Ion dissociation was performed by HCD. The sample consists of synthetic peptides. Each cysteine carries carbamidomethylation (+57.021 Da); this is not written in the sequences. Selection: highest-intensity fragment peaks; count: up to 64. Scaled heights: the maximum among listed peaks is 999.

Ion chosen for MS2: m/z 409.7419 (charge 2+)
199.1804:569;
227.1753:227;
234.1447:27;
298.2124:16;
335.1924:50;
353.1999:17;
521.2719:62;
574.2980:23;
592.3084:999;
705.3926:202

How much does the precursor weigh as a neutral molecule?
First m/z − 1.00728, then × 2: 817.469 Da.

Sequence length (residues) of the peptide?
Number of residues: 7.

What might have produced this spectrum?
IIAWTSK 99%

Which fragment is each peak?
592.3084 -> y5+, 199.1804 -> a2+, 227.1753 -> b2+, 705.3926 -> y6+, 521.2719 -> y4+, 335.1924 -> y3+, 234.1447 -> y2+, 574.2980 -> y5-H2O+, 353.1999 -> y6++, 298.2124 -> b3+

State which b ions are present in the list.
b2 and b3.

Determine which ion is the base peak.
The ion y5+ accounts for m/z 592.3084: the last 5 residues (AWTSK), charge 1+.

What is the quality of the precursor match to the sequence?
The theoretical value, m/z 409.7422, yields a relative error of -0.7 ppm.

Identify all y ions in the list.
y2, y3, y4, y5 and y6.